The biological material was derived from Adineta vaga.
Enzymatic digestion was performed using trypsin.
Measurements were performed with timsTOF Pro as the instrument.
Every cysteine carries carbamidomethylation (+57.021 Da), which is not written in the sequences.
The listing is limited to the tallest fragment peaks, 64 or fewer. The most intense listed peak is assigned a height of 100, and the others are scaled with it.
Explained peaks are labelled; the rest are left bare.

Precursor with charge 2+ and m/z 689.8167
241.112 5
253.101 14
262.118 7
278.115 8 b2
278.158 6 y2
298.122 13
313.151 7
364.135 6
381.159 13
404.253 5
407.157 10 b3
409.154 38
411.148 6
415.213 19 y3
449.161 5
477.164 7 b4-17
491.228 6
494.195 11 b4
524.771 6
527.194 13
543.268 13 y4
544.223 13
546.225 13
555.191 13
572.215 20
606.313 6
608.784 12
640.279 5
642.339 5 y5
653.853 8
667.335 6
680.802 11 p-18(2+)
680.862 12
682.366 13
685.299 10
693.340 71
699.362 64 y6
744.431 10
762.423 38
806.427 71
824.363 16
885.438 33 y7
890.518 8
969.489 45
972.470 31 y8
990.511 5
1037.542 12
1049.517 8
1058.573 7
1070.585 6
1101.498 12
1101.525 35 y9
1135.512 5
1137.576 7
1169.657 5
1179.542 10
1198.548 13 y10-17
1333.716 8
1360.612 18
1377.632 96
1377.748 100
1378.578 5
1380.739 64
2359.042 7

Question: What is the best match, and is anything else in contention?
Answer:
1) YNESWGVQHMK (99%)

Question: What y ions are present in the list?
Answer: y2, y3, y4, y5, y6, y7, y8 and y9.

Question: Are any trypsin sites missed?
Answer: Zero.

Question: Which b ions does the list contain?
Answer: b2, b3 and b4.